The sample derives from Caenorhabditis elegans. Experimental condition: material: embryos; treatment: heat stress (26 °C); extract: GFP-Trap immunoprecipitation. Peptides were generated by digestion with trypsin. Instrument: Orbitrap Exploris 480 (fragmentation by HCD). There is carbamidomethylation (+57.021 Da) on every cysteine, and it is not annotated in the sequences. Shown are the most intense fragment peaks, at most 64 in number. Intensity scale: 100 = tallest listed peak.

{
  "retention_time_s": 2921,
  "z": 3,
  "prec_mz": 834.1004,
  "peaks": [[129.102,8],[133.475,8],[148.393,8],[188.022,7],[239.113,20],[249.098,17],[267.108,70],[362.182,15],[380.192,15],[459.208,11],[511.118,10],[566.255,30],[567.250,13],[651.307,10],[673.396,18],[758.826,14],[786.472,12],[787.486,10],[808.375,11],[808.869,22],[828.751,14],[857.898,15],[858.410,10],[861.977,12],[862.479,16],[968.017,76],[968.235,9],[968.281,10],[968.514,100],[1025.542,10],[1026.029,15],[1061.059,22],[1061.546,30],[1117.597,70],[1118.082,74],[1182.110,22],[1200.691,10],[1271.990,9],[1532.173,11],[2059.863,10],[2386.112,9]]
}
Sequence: HELADPDRGPPDTDVVLLLNSAR
Reliability: very strong
Close rivals: none found
Mods: none
Molecular formula: C107H174N32O37
Calculated monoisotopic mass: 2499.2718 Da
Error: +3.0 ppm
Share of listed intensity explained: 66%
Bond coverage: 11 of 22
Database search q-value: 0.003
From protein: AP-3 complex subunit beta (apb-3, O45718)
What each peak is: a2 (239.113); b2-18 (249.098); b2 (267.108); b3-18 (362.182); b3 (380.192); b8-17^2 (459.208); b5 (566.255); y6 (673.396); b14^2 (758.826); y7 (786.472); b15^2 (808.375); b16^2 (857.898); y16^2 (861.977); y16^2 iso1 (862.479); y18^2 (968.017); y18^2 iso1 (968.514); y19^2 (1025.542); y20^2 (1061.059); y21^2 (1117.597); y22^2 (1182.110); y11 (1200.691)